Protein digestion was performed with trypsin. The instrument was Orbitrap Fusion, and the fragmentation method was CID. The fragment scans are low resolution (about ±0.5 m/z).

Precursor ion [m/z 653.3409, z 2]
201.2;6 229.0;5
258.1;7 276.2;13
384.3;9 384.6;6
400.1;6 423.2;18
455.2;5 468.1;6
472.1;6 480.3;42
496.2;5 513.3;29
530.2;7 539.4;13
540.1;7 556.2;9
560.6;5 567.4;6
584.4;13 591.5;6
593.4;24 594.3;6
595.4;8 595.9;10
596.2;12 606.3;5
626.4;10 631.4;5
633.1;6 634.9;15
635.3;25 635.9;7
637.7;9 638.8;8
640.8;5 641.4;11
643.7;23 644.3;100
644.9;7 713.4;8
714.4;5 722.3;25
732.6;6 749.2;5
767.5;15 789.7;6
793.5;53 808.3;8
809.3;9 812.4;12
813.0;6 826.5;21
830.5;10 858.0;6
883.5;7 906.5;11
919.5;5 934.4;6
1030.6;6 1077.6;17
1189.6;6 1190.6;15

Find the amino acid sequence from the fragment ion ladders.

With m/z 653.3409 and charge 2+, the precursor has a neutral mass of 1304.667 Da.

In the y series, reading runs from the C-terminus and begins at water plus a proton (19.018):
y2 276.2: +257.2 = perhaps A + W, or C(+57.02) + P, or E + K/Q, or R + T (order unknown)
y3 423.2: +147.0 = F
y4 480.3: +57.1 = G
y5 593.4: +113.1 = L/I
y6 722.3: +128.9 = E
y7 793.5: +71.2 = A
y8 906.5: +113.0 = L/I
y10 1077.6: +171.1 = perhaps G + N (order unknown)
y11 1190.6: +113.0 = L/I
From the last y ion to the whole peptide (MH+): 115.1 = D

b ladder (N-terminus first), start = proton (1.007):
b2 229.0: +228.0 = perhaps D + L/I, or E + V, or M + P, or N + N (order unknown)
b4 400.1: +171.1 = perhaps G + N (order unknown)
b5 513.3: +113.2 = L/I
b6 584.4: +71.1 = A
b7 713.4: +129.0 = E
b8 826.5: +113.1 = L/I
b9 883.5: +57.0 = G
b10 1030.6: +147.1 = F
Whole peptide (MH+, less water) minus the last b ion: 257.1 = perhaps A + W, or C(+57.02) + P, or E + K/Q, or R + T (order unknown)

That gives DL[171.1]LAELGF[257.2]; these steps do not settle the rest. Leu and Ile weigh the same, so both are written L.

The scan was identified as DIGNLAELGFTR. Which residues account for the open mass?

The gap of 171.1 is GN, calculated 171.064.
The gap of 257.2 is TR, calculated 257.149.
Total: 1304.672 Da calculated, 1304.667 Da from the precursor.

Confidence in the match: very high
Fragment annotation: 276.2 = y2; 423.2 = y3; 480.3 = y4; 593.4 = y5; 722.3 = y6; 793.5 = y7; 906.5 = y8; 1077.6 = y10; 539.4 = y10^2; 1190.6 = y11; 595.9 = y11^2; 229.0 = b2; 400.1 = b4; 513.3 = b5; 584.4 = b6; 713.4 = b7; 826.5 = b8; 883.5 = b9; 1030.6 = b10; 496.2 = b5-17; 567.4 = b6-17; 809.3 = b8-17; 201.2 = a2; 644.3 = p-18^2; 594.3 = y5+i